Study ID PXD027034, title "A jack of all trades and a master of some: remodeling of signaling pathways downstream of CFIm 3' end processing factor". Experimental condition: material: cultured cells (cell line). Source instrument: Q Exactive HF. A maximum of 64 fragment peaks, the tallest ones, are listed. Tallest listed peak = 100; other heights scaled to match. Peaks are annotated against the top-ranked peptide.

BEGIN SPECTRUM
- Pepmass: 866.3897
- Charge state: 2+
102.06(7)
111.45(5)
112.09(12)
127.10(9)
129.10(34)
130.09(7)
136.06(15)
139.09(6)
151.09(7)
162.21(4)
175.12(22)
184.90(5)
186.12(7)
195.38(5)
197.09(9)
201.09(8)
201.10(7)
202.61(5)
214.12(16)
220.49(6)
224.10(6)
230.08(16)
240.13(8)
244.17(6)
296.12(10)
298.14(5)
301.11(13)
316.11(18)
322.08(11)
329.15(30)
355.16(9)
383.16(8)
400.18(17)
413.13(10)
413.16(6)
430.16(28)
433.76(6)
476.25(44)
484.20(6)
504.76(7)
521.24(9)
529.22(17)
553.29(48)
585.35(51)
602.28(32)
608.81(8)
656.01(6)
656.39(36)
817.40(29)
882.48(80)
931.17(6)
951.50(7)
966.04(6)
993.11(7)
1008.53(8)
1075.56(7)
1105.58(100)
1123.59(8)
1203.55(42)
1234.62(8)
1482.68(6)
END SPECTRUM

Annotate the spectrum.
y1 +R (175.12), y5 (585.35), y6 +A (656.39), y8 +PE (882.48), y11 +PGS(ph) (1203.55), y11^2+ (602.28), b2 +VN (214.12), b3 +D (329.15), b4 +A (400.18), b5 +E (529.22), y9-H3PO4 (951.50), y9-H3PO4^2+ (476.25), y10-H3PO4 (1008.53), y10-H3PO4^2+ (504.76), y11-H3PO4 (1105.58), y11-H3PO4^2+ (553.29), y12-H3PO4 (1234.62), b2-NH3 (197.09), b4-NH3 (383.16), a2 (186.12), parent-H3PO4^2+ (817.40), int AE (201.09), int ND (230.08), int AEP (298.14), int NDA (301.11), int DAE (316.11), int PGS(ph) (322.08), int AEPG (355.16), int DAEP (413.16), int NDAE (430.16), immonium E (102.06), immonium R-NH3 (112.09)

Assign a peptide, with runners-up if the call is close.
VNDAEPGS(ph)PEAPQGKR - 0.99

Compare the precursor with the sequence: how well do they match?
The computed m/z is 866.3885; the error is therefore +1.4 ppm.

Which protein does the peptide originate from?
ATP-dependent RNA helicase DDX51 (DDX51, Q8N8A6), residues 76 to 91.

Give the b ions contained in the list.
b2, b3, b4 and b5.

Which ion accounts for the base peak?
The peak at m/z 1105.58 is y11-H3PO4: the last 11 residues (PGSPEAPQGKR), charge 1+ after loss of phosphoric acid.